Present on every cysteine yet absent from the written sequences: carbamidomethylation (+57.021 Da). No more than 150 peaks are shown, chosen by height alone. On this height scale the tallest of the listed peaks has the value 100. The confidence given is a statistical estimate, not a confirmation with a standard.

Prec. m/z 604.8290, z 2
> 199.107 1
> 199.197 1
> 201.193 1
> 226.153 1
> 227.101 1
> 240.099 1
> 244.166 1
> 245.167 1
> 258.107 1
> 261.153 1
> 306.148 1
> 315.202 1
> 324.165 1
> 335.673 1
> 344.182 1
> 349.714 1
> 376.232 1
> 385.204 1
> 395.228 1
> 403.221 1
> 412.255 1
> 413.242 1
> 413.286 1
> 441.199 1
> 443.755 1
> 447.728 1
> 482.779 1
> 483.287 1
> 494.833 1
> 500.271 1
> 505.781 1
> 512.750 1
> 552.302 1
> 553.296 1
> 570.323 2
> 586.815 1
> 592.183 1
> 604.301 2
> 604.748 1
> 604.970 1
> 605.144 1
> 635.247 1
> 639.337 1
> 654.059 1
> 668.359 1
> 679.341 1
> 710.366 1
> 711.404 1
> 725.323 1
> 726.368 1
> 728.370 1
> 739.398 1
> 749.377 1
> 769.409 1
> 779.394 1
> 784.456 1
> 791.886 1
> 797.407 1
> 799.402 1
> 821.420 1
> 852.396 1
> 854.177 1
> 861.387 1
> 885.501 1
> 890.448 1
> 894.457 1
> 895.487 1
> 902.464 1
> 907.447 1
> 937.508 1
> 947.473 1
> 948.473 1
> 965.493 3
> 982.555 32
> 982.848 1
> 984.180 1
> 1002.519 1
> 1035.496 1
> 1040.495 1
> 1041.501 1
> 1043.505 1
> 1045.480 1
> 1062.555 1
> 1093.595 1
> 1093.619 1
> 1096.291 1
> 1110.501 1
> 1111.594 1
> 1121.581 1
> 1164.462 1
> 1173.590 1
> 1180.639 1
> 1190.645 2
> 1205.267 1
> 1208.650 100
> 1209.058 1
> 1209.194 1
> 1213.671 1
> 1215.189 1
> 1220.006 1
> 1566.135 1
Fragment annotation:
244.166,y_2
315.202,y_3
412.255,y_4
483.287,y_5
570.323,y_6
784.456,y_7
885.501,y_8
982.555,y_9
1111.594,y_10
227.101,b_2
639.337,b_5
726.368,b_6
797.407,b_7
894.457,b_8
447.728,b_8++
965.493,b_9
226.153,y_2-H2O
395.228,y_4-NH3
553.296,y_6-NH3
482.779,y_9-H2O++
1093.595,y_10-H2O
779.394,b_7-H2O
947.473,b_9-H2O
948.473,b_9-NH3
199.107,a_2
769.409,a_7
1208.650,parent
385.204,internal TK[hydroxyisobutyryl]S-H2O
403.221,internal TK[hydroxyisobutyryl]S
413.242,internal PTK[hydroxyisobutyryl]
500.271,internal PTK[hydroxyisobutyryl]S
668.359,internal PTK[hydroxyisobutyryl]SAP
245.167,y_2 isotope
Top hit: PEPTK[hydroxyisobutyryl]SAPAPK [90%]
Precursor error: -1.2 ppm
Bond coverage: 9 of 10
Observed mass: 1207.643 Da

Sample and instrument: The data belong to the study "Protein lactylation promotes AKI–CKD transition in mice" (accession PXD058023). The sample was obtained from Mus musculus. The sample: material: kidney. Proteolysis: trypsin. Analysis was carried out on timsTOF Pro. Where isotope peaks gave a fragment's charge, it was converted to its singly charged m/z.